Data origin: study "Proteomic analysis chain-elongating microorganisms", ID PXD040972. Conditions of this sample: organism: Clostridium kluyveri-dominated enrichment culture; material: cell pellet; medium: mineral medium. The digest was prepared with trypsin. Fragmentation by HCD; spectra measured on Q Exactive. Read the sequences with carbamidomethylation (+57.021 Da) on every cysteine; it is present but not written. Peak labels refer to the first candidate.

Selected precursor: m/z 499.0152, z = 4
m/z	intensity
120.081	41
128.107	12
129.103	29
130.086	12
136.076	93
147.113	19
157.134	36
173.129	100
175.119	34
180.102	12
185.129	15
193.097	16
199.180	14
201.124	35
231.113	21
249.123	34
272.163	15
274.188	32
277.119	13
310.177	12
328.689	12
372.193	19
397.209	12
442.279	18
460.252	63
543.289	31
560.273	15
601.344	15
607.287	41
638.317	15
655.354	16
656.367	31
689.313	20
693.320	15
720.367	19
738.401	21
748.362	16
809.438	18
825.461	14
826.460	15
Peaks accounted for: y(1) +R (175.12), y(5) (601.34), y(6) +H (738.40), y(7) +A (809.44), y(12)++ (638.32), y(14)++ +GY (748.36), b(2) +TV (201.12), b(3) +A (272.16), a(2) (173.13), imm(Y) (136.08)
Best match: TVAIIGYGSQGHAHAQNLR [90%]
Chemical formula: C86H137N29O26
Matched intensity: 36%
Backbone bonds with an ion: 8 of 18
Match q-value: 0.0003